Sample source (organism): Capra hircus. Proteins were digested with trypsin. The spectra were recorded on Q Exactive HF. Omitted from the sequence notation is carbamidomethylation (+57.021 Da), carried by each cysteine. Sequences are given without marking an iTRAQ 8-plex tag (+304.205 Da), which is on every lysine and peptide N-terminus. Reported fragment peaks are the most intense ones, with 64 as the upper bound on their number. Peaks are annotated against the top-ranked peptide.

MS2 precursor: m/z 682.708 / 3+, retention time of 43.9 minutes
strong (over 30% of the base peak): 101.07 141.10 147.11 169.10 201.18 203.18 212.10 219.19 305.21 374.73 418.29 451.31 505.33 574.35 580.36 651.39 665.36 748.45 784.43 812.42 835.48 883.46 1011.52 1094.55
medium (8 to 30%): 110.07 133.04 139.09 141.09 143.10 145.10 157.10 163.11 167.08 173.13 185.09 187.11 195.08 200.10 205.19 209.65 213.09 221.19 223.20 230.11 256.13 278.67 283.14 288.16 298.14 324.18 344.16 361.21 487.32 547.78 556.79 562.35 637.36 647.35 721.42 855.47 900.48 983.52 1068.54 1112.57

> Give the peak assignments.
{"665.36": "b3", "812.42": "b4", "418.29": "b1", "883.46": "b5", "748.45": "y4", "451.31": "y1", "835.48": "y5", "580.36": "y2", "651.39": "y3", "374.73": "y4^2", "784.43": "a4", "305.21": "tag ion", "1094.55": "b7-H2O", "212.10": "int QT-H2O", "101.07": "imm(Q)", "1011.52": "b6", "505.33": "b2", "169.10": "int PA", "157.10": "int SP-CO", "487.32": "b2-H2O", "133.04": "imm(C(cam))", "647.35": "b3-H2O", "637.36": "a3", "855.47": "a5", "185.09": "int SP", "562.35": "y2-H2O", "298.14": "int PAE", "256.13": "int SPA", "1112.57": "b7", "187.11": "int VS", "200.10": "int AQ", "167.08": "int SP-H2O", "288.16": "int TVS", "983.52": "a6", "230.11": "int QT"}

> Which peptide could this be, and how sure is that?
{"LSCFAQTVSPAEK": "near certain"}